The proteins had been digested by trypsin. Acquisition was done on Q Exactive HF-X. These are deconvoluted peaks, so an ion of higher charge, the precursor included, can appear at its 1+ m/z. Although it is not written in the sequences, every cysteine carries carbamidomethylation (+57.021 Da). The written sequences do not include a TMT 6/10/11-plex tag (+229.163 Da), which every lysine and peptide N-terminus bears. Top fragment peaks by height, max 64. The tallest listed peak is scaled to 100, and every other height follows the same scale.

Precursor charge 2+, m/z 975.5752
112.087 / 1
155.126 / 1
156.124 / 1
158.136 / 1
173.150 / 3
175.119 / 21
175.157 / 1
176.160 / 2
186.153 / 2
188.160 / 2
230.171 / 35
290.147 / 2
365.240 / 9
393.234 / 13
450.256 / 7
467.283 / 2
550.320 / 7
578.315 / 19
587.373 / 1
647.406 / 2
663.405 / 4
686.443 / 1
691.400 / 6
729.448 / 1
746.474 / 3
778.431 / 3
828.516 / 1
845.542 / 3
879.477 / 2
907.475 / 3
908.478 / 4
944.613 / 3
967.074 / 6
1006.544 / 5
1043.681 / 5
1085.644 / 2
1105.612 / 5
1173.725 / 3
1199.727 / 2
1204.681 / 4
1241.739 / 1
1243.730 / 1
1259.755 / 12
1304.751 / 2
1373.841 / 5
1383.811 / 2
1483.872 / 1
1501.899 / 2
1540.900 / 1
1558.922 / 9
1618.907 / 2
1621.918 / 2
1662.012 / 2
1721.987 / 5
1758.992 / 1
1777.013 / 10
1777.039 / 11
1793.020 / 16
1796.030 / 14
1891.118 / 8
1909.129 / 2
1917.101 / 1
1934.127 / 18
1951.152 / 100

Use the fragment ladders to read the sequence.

The precursor's neutral mass is 1949.136 Da, given m/z 975.5752 and charge 2+.

We read the y series from the C-terminus, starting from water plus a proton (19.018):
y1 175.119: +156.101 = R
y2 290.147: +115.028 = D
y3 647.406: +357.259 = K(+229.16)
y4 746.474: +99.068 = V
y5 845.542: +99.068 = V
y6 944.613: +99.071 = V
y7 1043.681: +99.068 = V
y9 1259.755: +216.074 = a gap, perhaps D + T, or E + S
Whole peptide (MH+) minus the last y ion: 690.39 = residues left unassigned

Stepping through the b ions from the N-terminus, beginning from a proton (1.007):
b1 393.234: +392.227 = Y with the terminal +229.16
b2 450.256: +57.022 = G
b3 578.315: +128.059 = Q
b4 691.400: +113.085 = L/I
b5 778.431: +87.031 = S
b6 907.475: +129.044 = E
b7 1006.544: +99.069 = V
b8 1105.612: +99.068 = V
b9 1204.681: +99.069 = V

The peptide in the match is YGQISEVVVVKDR, at 1949.135 Da by calculation. The mass differences alone cannot distinguish L from I.

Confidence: 99%
Peak annotations: imm(R-NH3) (112.09); y1+ (175.12); whole tag (230.17); y2+ (290.15); a1+ (365.24); b1+ (393.23); b2+ (450.26); a3+ (550.32); b3+ (578.32); y3+ (647.41); a4+ (663.41); b4+ (691.40); y4-NH3+ (729.45); y4+ (746.47); b5+ (778.43); y5-NH3+ (828.52); y5+ (845.54); a6+ (879.48); b6+ (907.48); b6+ isotope (908.48); y6+ (944.61); b7+ (1006.54); y7+ (1043.68); b8+ (1105.61); b9+ (1204.68); y9-H2O+ (1241.74); y9+ (1259.76); y11-NH3+ (1483.87); y12-NH3+ (1540.90)